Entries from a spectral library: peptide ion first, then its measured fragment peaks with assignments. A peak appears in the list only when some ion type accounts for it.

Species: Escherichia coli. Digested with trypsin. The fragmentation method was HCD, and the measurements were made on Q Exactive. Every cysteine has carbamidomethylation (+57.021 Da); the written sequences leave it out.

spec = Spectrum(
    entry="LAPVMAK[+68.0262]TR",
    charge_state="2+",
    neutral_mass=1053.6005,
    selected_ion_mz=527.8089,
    Mz=[870.487,773.434,674.366,543.325,472.289,435.747,399.206,328.169,276.167,268.166,197.129,185.128,175.119,169.134,169.097,158.093,157.134],
    intensity=[247,318,999,290,67,238,42,44,45,56,416,85,148,768,31,31,167],
    annotation=["y7","y6","y5","y4","y3","y7²⁺","int MAK[+68.0262]","int PVM","y2","int AK[+68.0262]","int PV","b2","y1","int PV-CO","int AP","y1-NH3","a2"]
)
Assignment confidence: 0.99

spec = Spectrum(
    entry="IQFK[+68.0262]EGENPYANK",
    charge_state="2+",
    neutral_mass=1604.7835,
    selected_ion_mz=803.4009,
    Mz=[1364.652,1217.585,1021.460,1003.445,892.417,737.851,706.354,592.310,473.240,455.229,389.221,344.198,332.194,326.171,261.156,244.130,242.150,225.124,147.113,136.076,129.103,120.081],
    intensity=[337,203,487,122,450,112,201,608,154,146,123,286,274,111,319,151,999,373,158,221,318,299],
    annotation=["y11","y10","y9","y9-H2O","y8","y12-H2O²⁺","y6","y5","int FK[+68.0262]E","int FK[+68.0262]E-H2O","b3","int FK[+68.0262]","y3","int K[+68.0262]E","y2","y2-NH3","b2","b2-NH3","y1","imm. Y","y1-H2O","imm. F"]
)
Assignment confidence: 0.99

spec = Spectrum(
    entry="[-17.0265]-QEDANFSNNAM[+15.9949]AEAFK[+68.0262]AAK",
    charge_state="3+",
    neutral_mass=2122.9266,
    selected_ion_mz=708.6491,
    Mz=[1050.530,986.528,903.495,832.456,703.416,688.255,632.379,541.187,485.310,427.147,415.234,399.152,356.109,338.098,301.114,289.187,241.082,218.150,213.087,187.072,159.076,147.113,130.087,129.102,120.081],
    intensity=[211,130,566,392,382,264,266,142,253,315,146,186,999,144,145,337,521,219,153,130,121,364,179,270,491],
    annotation=["y9","y9-CH4SO","y8","y7","y6","b6","y5","b5","y4","b4","int AFK[+68.0262]","a4","b3","b3-H2O","int DAN","y3","b2","y2","a2","int DA","int DA-CO","y1","y1-NH3","y1-H2O","imm. F"]
)
Assignment confidence: 0.99